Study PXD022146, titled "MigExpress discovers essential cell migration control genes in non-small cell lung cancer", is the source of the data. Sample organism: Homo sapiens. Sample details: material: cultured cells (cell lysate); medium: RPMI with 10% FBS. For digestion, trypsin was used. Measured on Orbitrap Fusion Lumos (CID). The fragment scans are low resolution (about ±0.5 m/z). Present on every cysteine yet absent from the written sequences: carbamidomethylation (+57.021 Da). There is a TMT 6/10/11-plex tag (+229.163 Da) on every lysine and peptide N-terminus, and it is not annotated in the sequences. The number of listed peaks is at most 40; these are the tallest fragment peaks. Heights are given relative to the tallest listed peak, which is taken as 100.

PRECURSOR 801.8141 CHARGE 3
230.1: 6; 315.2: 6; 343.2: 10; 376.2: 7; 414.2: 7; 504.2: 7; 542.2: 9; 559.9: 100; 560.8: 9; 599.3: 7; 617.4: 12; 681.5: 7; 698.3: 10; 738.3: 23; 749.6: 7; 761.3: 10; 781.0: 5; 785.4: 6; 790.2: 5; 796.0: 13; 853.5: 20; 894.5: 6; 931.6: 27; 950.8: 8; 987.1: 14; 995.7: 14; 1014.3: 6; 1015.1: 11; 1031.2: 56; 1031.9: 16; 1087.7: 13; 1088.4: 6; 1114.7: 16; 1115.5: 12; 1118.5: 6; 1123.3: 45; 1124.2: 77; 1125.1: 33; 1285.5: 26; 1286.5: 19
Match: IAQGVSGSIQDKGSIQK
P(correct): 0.99
Mods: only the fixed ones
Elemental formula: C96[13C]12H186N25[15N]3O32
Calculated monoisotopic mass: 2402.4102 Da
Matched intensity: 58%
Bond coverage: 12 of 16
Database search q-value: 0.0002
Protein match: Inosine-5'-monophosphate dehydrogenase 1 (IMPDH1, P20839)
Protein positions: 439-455
Measured neutral mass: 2402.420 Da
Order taken from the database: G4-V5, G7-S8, Q10-D11, G13-S14
What each peak is:
ion	m/z
y(1)	376.2
y(2)	504.2
y(3)	617.4
y(5)	761.3
y(6)	1118.5
y(6)(2+)	559.9
y(8)(2+)	681.5
y(9)(2+)	738.3
y(12)(2+)	853.5
y(14)(2+)	931.6
y(15)(2+)	995.7
y(16)(2+)	1031.2
b(1)	343.2
b(2)	414.2
b(3)	542.2
b(5)	698.3
b(6)	785.4
b(11)	1285.5
b(15)(2+)	950.8
a(1)	315.2
precursor-H2O(3+)	796.0
b(11) 13C	1286.5